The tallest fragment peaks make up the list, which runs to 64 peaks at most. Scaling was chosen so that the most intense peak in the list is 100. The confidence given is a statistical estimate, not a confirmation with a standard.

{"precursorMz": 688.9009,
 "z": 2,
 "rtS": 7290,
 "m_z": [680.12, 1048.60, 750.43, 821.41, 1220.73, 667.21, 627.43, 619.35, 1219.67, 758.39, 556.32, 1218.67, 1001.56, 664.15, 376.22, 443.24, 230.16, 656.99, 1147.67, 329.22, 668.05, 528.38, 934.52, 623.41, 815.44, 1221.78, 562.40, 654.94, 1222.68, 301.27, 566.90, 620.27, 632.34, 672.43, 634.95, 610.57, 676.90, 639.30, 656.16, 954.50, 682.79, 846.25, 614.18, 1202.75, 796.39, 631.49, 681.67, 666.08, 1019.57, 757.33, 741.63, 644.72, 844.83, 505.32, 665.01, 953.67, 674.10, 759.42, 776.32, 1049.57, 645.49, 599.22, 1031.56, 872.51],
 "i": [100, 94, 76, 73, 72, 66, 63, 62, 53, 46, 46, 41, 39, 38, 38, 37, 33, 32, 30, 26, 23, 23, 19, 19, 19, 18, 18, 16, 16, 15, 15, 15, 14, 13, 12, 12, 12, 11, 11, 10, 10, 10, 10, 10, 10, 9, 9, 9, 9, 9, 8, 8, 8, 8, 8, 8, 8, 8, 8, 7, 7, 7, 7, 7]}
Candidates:
  [TMT6plex]-VNLAMGGEK[TMT6plex] (prob. 99%)
Theoretical neutral mass: 1375.7899 Da | Share of listed intensity explained: 53% | Termini: one end was not made by the enzyme
Assigned peaks: 680.12: precursor-H2O++, 1048.60: y8, 750.43: y5, 821.41: y6, 627.43: b4, 619.35: y4, 758.39: b5, 556.32: b3, 1001.56: b8, 376.22: y1, 443.24: b2, 329.22: b1, 528.38: a3, 934.52: y7, 815.44: b6, 562.40: y3, 301.27: a1, 620.27: y4 isotope, 505.32: y2, 759.42: b5 isotope, 1049.57: y8 isotope, 1031.56: y8-NH3, 872.51: b7

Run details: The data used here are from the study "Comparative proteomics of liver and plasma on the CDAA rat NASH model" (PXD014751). The specimen is from Rattus norvegicus. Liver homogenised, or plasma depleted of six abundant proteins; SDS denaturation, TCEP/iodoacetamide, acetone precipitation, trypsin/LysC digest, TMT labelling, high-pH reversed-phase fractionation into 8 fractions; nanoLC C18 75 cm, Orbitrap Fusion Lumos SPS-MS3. The sample: strain: Han Wistar (RjHan:WI); time: 12 weeks on diet; diet: CDAA and CSAA animals mixed in one TMT plex. Proteins were digested with trypsin. Fragment spectra were generated by CID and measured on Orbitrap Fusion Lumos. The fragment scans are low resolution (about ±0.5 m/z).